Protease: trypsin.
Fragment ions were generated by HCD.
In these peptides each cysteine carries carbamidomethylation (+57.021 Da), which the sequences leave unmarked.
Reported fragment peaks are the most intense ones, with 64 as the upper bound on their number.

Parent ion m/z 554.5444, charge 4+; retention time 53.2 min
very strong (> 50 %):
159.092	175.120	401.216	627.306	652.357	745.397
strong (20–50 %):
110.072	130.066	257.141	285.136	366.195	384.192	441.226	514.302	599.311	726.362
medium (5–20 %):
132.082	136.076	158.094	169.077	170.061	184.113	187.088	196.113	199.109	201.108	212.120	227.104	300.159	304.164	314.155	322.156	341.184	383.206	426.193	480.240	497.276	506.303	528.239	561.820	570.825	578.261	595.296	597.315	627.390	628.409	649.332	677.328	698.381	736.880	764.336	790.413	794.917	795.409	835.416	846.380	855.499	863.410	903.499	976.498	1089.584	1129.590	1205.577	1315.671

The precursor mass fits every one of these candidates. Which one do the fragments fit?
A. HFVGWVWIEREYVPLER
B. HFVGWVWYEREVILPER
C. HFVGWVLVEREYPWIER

Option B: HFVGWVWYEREVILPER.

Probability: 99%
Explained peaks: 745.397 -> y11^2+; 401.216 -> y3; 652.357 -> y10^2+; 159.092 -> W immonium; 175.120 -> y1; 627.306 -> b5; 285.136 -> b2; 514.302 -> y4; 366.195 -> b3-18; 110.072 -> H immonium; 599.311 -> a5; 384.192 -> y3-17; 257.141 -> a2; 441.226 -> b4; 506.303 -> y8^2+; 570.825 -> y9^2+; 627.390 -> y5; 227.104 -> int PE; 136.076 -> Y immonium; 304.164 -> y2; 855.499 -> y7; 561.820 -> y9-18^2+; 199.109 -> int PE-28; 578.261 -> int VWYE; 314.155 -> b5^2+; 158.094 -> y1-17; 383.206 -> y3-18; 497.276 -> y4-17; 736.880 -> y11-17^2+